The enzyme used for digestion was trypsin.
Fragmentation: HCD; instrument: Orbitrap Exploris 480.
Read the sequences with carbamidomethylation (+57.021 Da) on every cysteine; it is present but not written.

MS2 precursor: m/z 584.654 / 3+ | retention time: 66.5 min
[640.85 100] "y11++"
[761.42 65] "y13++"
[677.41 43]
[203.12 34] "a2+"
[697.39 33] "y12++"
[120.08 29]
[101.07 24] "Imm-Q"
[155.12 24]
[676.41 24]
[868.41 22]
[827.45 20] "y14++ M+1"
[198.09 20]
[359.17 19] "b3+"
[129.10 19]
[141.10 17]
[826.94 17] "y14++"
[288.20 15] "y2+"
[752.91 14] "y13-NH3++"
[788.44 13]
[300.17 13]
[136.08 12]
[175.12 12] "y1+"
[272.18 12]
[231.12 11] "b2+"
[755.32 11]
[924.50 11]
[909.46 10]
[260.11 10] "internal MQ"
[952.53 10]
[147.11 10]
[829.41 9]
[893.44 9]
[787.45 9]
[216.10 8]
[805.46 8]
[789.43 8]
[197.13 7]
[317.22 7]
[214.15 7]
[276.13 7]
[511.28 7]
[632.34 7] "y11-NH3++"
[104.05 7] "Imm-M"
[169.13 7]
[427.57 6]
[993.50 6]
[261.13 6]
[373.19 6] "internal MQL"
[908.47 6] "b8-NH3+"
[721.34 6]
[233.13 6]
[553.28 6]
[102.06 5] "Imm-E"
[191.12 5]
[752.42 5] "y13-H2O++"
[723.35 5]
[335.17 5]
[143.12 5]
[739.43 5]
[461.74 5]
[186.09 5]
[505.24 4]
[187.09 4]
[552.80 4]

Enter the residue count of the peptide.
Its length is 15 residues.

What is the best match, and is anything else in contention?
VMQLPAERPALEEIR - almost certain, 99%

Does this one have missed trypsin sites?
Zero.